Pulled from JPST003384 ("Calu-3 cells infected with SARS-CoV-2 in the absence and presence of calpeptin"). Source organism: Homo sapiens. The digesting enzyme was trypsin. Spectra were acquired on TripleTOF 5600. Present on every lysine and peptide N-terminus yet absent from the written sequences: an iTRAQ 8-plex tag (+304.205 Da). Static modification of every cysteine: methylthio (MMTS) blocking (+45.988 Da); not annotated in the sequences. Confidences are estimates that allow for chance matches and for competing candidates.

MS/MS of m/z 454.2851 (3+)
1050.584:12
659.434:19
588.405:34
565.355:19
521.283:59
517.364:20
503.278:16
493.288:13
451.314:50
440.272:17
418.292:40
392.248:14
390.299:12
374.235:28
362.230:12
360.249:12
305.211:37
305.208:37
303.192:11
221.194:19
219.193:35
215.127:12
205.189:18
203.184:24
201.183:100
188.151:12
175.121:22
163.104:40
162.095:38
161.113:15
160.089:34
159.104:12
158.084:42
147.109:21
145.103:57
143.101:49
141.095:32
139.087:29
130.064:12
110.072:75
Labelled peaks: 110.072 (imm. H); 305.211 (whole tag); 390.299 (a1); 418.292 (b1); 451.314 (y1); 517.364 (b2); 565.355 (y2); 659.434 (b4)
Proposed sequence: IVAAHNK (90%)
Theoretical neutral mass: 1359.8448 Da
Mass error: -8.3 ppm
Bond coverage: 5 of 6
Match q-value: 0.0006
Protein's organism: Homo sapiens
Measured neutral mass: 1359.833 Da